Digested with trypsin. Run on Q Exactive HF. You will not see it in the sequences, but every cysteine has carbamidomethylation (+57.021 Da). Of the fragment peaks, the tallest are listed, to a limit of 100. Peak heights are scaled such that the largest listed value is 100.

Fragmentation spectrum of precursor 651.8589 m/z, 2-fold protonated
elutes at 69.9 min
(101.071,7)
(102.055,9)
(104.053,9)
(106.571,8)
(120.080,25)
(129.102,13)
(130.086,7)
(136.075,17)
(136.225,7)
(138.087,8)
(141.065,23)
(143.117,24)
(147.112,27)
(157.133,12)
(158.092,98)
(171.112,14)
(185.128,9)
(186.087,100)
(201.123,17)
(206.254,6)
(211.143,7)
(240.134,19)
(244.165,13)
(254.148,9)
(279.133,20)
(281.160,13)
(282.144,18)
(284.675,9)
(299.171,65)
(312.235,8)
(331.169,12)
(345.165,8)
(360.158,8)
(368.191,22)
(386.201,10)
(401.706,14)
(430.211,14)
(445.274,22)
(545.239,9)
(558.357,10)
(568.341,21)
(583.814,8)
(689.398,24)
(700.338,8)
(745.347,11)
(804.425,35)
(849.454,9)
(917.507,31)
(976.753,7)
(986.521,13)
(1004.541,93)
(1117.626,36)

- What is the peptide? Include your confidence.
  NALSLDMLNAIK
Probability correct: 0.99

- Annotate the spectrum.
  104.05  imm(M)
129.10  y1-H2O+
130.09  y1-NH3+
147.11  y1+
157.13  int AL-CO
158.09  a2+
185.13  int AL
186.09  b2+
201.12  int LS
281.16  b3-H2O+
282.14  b3-NH3+
299.17  b3+
360.16  int LDM
368.19  b4-H2O+
386.20  b4+
430.21  int MLNA
445.27  y4+
558.36  y5+
689.40  y6+
745.35  b7+
804.43  y7+
917.51  y8+
986.52  y9-H2O+
1004.54  y9+
1117.63  y10+

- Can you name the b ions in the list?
  b2, b3, b4 and b7.

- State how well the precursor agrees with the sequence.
  m/z calculated: 651.8579. Resulting error: +1.5 ppm.